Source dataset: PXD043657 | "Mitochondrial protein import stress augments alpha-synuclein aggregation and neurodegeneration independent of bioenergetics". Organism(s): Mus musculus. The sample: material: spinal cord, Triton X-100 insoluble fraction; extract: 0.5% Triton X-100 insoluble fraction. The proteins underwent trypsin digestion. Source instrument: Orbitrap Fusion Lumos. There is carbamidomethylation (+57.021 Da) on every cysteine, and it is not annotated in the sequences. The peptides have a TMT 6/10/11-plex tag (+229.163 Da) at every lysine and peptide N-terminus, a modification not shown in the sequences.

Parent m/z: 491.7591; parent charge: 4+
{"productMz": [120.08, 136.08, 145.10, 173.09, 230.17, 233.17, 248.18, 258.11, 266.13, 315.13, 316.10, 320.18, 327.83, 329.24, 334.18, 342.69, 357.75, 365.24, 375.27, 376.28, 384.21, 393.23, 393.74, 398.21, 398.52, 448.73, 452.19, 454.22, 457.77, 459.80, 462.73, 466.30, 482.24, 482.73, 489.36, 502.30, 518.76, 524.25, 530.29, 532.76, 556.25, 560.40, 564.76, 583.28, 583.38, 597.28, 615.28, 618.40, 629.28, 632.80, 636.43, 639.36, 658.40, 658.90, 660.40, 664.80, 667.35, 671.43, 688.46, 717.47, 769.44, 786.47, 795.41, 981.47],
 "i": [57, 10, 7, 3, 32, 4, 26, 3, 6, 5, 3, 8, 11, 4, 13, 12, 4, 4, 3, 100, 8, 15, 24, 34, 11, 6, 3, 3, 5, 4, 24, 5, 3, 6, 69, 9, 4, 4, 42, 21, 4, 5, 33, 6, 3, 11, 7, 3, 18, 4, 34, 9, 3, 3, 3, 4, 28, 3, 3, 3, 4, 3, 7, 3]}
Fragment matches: y(1) (376.28), y(2) (489.36), F immonium (120.08), b(2) (530.29), y(3) (636.43), b(4)^2 (398.21), b(7)^2 (564.76), intact tag (230.17), b(3) (667.35), b(5)^2 (462.73), b(8)^2 (629.28), b(1) (393.23), b(3)^2 (334.18), b(6)^3 (327.83), Y immonium (136.08), a(3) (639.36), a(2) (502.30), b(4) (795.41), b(6)-NH3^2 (482.73), internal HQ (266.13), internal QEG (315.13), b(7)-NH3^2 (556.25), b(9)^2 (664.80), a(1) (365.24), b(6)-H2O^2 (482.24), internal HQEG (452.19), b(5)-NH3^2 (454.22), internal QE (258.11), b(6) (981.47)
Leading candidate: YHHQEGM(+15.99)EAFLK (confident, 99%)
Calculated monoisotopic mass: 1963.0028 Da
Precursor mass error: +2.3 ppm
Explained intensity: 72%
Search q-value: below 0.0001